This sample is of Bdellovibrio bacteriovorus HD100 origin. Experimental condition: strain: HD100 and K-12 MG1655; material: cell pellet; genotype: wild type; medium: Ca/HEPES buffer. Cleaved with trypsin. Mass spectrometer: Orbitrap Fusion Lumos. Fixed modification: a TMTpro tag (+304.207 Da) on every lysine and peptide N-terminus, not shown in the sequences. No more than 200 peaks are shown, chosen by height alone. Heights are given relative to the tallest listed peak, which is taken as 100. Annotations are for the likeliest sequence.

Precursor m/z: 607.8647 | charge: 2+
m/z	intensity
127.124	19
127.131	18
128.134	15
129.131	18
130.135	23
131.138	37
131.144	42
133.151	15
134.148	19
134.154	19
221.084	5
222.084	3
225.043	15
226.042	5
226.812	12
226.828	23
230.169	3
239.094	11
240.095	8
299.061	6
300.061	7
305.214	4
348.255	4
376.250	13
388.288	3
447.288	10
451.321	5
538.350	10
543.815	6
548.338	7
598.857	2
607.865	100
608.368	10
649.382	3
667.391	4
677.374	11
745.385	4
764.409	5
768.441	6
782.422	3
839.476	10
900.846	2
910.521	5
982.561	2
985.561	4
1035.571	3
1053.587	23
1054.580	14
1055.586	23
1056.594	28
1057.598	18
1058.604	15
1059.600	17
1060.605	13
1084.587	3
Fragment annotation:
reporter ion	127.12
reporter ion	127.13
reporter ion	128.13
reporter ion	129.13
reporter ion	130.14
reporter ion	131.14
reporter ion	131.14
reporter ion	133.15
reporter ion	134.15
reporter ion	134.15
tag ion	305.21
a(1)	348.26
b(1)	376.25
b(2)	447.29
y(4)	538.35
b(3)	548.34
prec-H2O^2+	598.86
prec^2+	607.87
prec^2+ isotope	608.37
y(5)-H2O	649.38
y(5)	667.39
b(4)	677.37
y(6)	768.44
y(7)	839.48
ID: AATEIHLR [good]
Modified residues: only the fixed ones
Elemental formula: C47[13C]7H92N14[15N]2O15
Precursor error: +3.7 ppm
Share of listed intensity explained: 59%
Cleavages seen: 4 of 7
Protein: Translocation and assembly module TamB C-terminal domain-containing protein (Bd1556, Q6MMR7)
Observed mass: 1213.715 Da